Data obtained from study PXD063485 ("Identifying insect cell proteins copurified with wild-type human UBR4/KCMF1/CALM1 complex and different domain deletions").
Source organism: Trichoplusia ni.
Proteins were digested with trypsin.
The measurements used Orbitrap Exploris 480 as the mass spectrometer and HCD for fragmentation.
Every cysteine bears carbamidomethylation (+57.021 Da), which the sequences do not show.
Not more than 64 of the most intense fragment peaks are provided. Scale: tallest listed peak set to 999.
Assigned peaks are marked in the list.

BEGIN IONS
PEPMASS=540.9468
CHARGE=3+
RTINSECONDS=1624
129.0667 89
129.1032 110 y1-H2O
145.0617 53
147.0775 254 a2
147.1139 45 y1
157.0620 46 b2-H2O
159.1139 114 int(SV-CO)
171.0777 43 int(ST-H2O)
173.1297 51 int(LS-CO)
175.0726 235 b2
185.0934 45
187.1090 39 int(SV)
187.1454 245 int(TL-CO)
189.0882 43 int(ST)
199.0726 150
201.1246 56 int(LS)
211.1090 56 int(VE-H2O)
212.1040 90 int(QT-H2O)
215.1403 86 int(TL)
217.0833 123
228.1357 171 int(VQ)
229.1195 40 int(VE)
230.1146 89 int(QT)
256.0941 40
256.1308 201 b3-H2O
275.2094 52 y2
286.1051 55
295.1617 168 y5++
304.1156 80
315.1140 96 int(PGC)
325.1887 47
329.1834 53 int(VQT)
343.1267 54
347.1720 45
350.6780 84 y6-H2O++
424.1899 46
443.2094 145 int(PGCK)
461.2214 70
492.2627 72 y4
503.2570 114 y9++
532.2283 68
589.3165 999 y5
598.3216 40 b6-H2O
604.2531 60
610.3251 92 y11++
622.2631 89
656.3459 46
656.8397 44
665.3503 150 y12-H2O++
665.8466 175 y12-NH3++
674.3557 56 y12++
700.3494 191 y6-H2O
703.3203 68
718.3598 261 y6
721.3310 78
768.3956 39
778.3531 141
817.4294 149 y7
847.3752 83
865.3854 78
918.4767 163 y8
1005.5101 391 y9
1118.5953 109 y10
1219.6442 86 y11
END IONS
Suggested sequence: SSVQTLSTVEPGCKK
Conf.: 99%
Modified residues: only the fixed ones; Mass error: -0.2 ppm; Explained intensity: 77%; Cleavages seen: 12 of 14; Source protein: Ankyrin repeat domain-containing protein 17 isoform X1 (LOC113496677, A0A7E5VUF2); Observed mass: 1619.819 Da; Order not fixed by the main ion series: G12-C13